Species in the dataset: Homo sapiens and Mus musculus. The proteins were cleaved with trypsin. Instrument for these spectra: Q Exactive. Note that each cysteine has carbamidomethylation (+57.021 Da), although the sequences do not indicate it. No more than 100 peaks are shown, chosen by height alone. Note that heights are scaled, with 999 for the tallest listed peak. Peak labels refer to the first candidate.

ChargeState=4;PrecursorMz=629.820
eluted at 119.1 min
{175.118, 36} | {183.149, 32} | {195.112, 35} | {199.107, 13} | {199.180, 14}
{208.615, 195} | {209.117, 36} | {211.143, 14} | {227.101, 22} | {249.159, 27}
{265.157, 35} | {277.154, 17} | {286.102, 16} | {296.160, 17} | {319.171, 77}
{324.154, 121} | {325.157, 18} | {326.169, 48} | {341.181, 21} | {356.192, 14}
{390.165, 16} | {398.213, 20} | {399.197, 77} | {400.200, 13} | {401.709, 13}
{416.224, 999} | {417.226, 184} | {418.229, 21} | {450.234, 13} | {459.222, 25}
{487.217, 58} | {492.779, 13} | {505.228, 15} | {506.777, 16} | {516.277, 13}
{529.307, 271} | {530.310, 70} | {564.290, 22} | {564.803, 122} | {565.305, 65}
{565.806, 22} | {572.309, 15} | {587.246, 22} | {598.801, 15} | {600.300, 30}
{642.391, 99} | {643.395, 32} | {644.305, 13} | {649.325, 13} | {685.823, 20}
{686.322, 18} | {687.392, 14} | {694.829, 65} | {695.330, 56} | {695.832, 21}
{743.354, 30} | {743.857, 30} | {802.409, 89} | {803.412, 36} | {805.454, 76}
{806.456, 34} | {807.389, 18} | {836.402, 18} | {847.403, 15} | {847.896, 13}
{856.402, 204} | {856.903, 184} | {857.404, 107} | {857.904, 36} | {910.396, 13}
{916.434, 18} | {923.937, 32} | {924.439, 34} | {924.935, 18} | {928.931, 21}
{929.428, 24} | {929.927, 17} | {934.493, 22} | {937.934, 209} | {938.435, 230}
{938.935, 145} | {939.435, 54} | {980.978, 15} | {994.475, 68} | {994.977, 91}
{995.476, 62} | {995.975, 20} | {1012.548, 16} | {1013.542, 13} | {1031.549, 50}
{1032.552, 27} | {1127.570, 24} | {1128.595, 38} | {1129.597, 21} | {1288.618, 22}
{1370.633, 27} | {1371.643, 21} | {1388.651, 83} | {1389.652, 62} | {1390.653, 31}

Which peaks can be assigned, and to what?
m/z 175.118: y1 +R
m/z 319.171: y3 +GS
m/z 416.224: y4 +P
m/z 208.615: y4²⁺
m/z 529.307: y5 +L
m/z 265.157: y5²⁺
m/z 642.391: y6 +I
m/z 805.454: y7 +Y
m/z 934.493: y8 +E
m/z 1031.549: y9 +P
m/z 516.277: y9²⁺
m/z 1128.595: y10 +P
m/z 564.803: y10²⁺
m/z 802.409: b7
m/z 401.709: b7²⁺
m/z 450.234: b8²⁺ +P
m/z 1012.548: b9 +I
m/z 506.777: b9²⁺
m/z 1127.570: b10 +D
m/z 564.290: b10²⁺
m/z 644.305: b11²⁺ +C
m/z 1388.651: b12 +T
m/z 694.829: b12²⁺
m/z 743.354: b13²⁺ +P
m/z 856.402: b15²⁺ +PE
m/z 937.934: b16²⁺ +Y
m/z 994.475: b17²⁺ +I
m/z 398.213: y4-H2O
m/z 399.197: y4-NH3
m/z 743.857: y13-H2O²⁺
m/z 1370.633: b12-H2O
m/z 685.823: b12-H2O²⁺
m/z 847.403: b15-H2O²⁺
m/z 928.931: b16-H2O²⁺
m/z 183.149: internal PI-CO
m/z 195.112: internal PP
m/z 199.107: internal TP
m/z 211.143: internal PI
m/z 227.101: internal PE
m/z 249.159: internal YI-CO
m/z 277.154: internal YI
m/z 296.160: internal TPP
m/z 324.154: internal PPE
m/z 326.169: internal DPI
m/z 390.165: internal PEY
m/z 487.217: internal PPEY
m/z 587.246: internal PIDCT
m/z 600.300: internal PPEYI
m/z 209.117: y4²⁺ M+1
m/z 325.157: internal PPE M+1
m/z 400.200: y4-NH3 M+1
m/z 417.226: y4 M+1
m/z 418.229: y4 M+2
m/z 530.310: y5 M+1
m/z 565.305: y10²⁺ M+1
m/z 565.806: y10²⁺ M+2
m/z 643.395: y6 M+1
m/z 686.322: b12-H2O²⁺ M+1
m/z 695.330: b12²⁺ M+1
m/z 695.832: b12²⁺ M+2
m/z 803.412: b7 M+1
m/z 806.456: y7 M+1
m/z 856.903: b15²⁺ M+1
m/z 857.404: b15²⁺ M+2
m/z 857.904: b15²⁺ M+3
m/z 929.428: b16-H2O²⁺ M+1
m/z 929.927: b16-H2O²⁺ M+2
m/z 938.435: b16²⁺ M+1
m/z 938.935: b16²⁺ M+2
m/z 939.435: b16²⁺ M+3
m/z 994.977: b17²⁺ M+1
m/z 995.476: b17²⁺ M+2
m/z 995.975: b17²⁺ M+3
m/z 1032.552: y9 M+1
m/z 1129.597: y10 M+1
m/z 1371.643: b12-H2O M+1
m/z 1389.652: b12 M+1
m/z 1390.653: b12 M+2

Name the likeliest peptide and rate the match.
KKGLEMDPIDCTPPEYILPGSR - 0.99

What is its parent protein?
Clustered mitochondria protein homolog (CLUH, O75153, Homo sapiens), residues 174 to 195; it is shared, with other genes numbering 1.

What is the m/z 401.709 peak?
Peak at m/z 401.709, assigned b7²⁺: the first 7 residues (KKGLEMD), charge 2+.

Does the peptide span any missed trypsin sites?
2, after K1 and K2.

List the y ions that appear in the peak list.
y1, y3, y4, y5, y6, y7, y8, y9 and y10.